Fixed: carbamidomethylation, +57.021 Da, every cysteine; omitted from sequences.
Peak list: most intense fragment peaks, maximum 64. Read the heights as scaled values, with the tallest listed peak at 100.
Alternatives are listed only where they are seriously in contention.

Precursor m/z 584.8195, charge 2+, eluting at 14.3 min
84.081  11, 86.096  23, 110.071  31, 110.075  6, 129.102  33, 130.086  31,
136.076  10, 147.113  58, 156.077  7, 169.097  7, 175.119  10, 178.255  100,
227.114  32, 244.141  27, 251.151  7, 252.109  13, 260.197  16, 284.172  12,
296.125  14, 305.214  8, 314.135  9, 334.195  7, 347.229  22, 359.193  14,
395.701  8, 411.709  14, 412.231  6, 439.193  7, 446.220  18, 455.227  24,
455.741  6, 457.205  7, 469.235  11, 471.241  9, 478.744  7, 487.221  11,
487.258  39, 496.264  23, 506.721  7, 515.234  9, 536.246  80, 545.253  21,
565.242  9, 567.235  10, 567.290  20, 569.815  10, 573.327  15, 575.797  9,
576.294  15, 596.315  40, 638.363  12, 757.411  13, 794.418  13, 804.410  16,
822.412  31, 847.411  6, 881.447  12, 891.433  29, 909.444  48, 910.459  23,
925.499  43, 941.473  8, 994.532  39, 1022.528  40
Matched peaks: 147.113 is y1 | 260.197 is y2 | 347.229 is y3 | 573.327 is y5 | 757.411 is y7 | 925.499 is y9 | 244.141 is b2 | 412.231 is b4 | 596.315 is b6 | 822.412 is b8 | 411.709 is b8(2+) | 909.444 is b9 | 455.227 is b9(2+) | 1022.528 is b10 | 129.102 is y1-18 | 130.086 is y1-17 | 227.114 is b2-17 | 891.433 is b9-18 | 446.220 is b9-18(2+) | 794.418 is a8 | 881.447 is a9 | 994.532 is a10 | 169.097 is int. PA | 296.125 is int. SPE-18 | 314.135 is int. SPE | 84.081 is immonium K-17 | 86.096 is immonium L/I
Best hit: SRPAPSPESIK
Reliability: 0.99
Error: -0.3 ppm; Matched intensity: 52%; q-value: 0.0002; Source protein: ATP-dependent RNA helicase DDX54 (DDX54, Q8TDD1); Position in protein: 522-532; Species: Homo sapiens; Observed mass: 1167.624 Da

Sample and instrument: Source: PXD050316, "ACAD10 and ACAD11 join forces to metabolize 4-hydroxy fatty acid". Biological source: Homo sapiens. Experimental condition: material: cell lysate affinity pull-down; extract: anti-HA pull-down. enzyme=trypsin. Instrument used: Orbitrap Fusion Lumos. Fragmentation used: HCD.